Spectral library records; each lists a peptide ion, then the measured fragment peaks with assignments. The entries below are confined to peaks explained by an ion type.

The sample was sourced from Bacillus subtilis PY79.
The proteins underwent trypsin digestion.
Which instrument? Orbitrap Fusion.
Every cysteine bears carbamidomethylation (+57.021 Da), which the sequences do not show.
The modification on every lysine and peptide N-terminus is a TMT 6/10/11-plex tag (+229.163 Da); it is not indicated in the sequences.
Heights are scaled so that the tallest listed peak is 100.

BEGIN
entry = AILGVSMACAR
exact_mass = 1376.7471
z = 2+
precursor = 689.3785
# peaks
• 104.05 3 Imm-M
• 133.04 4 Imm-C(cam)
• 158.09 4 y1-NH3
• 175.12 16 y1
• 229.13 3 y2-NH3
• 230.17 55 cleaved tag
• 246.16 3 y2
• 273.21 15 a1
• 284.20 2 int(ILG)
• 290.12 2 int(SMA)
• 301.21 36 b1
• 386.30 11 a2
• 389.16 7 y3-NH3
• 406.19 2 y3
• 414.29 24 b2
• 460.20 3 y4-NH3
• 477.23 3 y4
• 499.38 2 a3
• 527.38 13 b3
• 584.40 21 b4
• 608.27 3 y5
• 655.47 5 a5
• 678.27 2 y6-NH3
• 683.47 13 b5
• 695.30 9 y6
• 742.51 2 a6
• 752.49 10 b6-H2O
• 770.50 32 b6
• 794.37 6 y7
• 834.36 2 y8-NH3
• 851.39 28 y8
• 873.54 3 a7
• 883.53 5 b7-H2O
• 901.54 8 b7
• 964.47 34 y9
• 972.58 10 b8
• 1077.56 23 y10
• 1132.61 3 b9
• 1377.76 100 precursor
END
How sure: secure, 99%